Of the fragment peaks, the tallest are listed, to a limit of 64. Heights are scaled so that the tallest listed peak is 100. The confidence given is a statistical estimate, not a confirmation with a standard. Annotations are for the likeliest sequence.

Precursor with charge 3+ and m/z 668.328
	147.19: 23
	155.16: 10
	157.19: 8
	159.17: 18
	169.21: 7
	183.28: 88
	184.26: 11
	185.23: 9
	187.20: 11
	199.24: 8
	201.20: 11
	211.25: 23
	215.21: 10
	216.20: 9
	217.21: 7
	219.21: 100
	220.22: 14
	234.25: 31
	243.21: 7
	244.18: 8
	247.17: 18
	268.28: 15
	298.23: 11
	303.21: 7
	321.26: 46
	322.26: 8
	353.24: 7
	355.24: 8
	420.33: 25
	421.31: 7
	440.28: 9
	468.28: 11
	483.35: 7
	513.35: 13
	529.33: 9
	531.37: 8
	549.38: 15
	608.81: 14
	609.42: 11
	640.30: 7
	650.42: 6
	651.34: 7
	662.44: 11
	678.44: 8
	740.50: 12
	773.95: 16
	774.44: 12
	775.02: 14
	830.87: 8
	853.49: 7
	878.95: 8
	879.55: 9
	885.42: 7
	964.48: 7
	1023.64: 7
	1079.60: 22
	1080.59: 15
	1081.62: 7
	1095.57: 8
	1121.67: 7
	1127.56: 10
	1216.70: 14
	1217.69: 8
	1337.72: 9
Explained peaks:
| m/z | ion |
|---|---|
| 147.19 | y1 +K |
| 234.25 | y2 +S |
| 321.26 | y3 +S |
| 420.33 | y4 +V |
| 549.38 | y5 +E |
| 662.44 | y6 +L |
| 1079.60 | y10 |
| 1216.70 | y11 +H |
| 608.81 | y11²⁺ |
| 468.28 | y12³⁺ +W |
| 773.95 | y14²⁺ +SG |
| 830.87 | y15²⁺ +I |
| 878.95 | y16²⁺ +P |
| 247.17 | b2 +FV |
| 885.42 | b16²⁺ |
| 303.21 | y3-H2O |
| 219.21 | a2 |
| 159.17 | Imm-W |
| 421.31 | y4+i |
| 1080.59 | y10+i |
| 1217.69 | y11+i |
What it could be:
1. FVPISGWHGDNMLEVSSK	0.99
Modified residues: none
Chemical formula: C90H135N23O27S
Share of listed intensity explained: 47%
Observed mass: 2001.962 Da
Peptide ends: one end was not made by the enzyme
Residues the ladder does not order: F1-V2, S5-G6, G9-M12

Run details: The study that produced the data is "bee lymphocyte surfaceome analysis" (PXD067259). The specimen is from Apis mellifera. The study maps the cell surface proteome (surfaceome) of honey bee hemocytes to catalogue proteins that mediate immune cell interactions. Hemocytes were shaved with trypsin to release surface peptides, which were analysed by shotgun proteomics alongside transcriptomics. The sample: material: hemocytes; extract: cell-surface tryptic shaving peptides. Proteins were subjected to digestion with trypsin. Acquired on Orbitrap Exploris 240 with HCD. The fragment scans are low resolution (about ±0.5 m/z).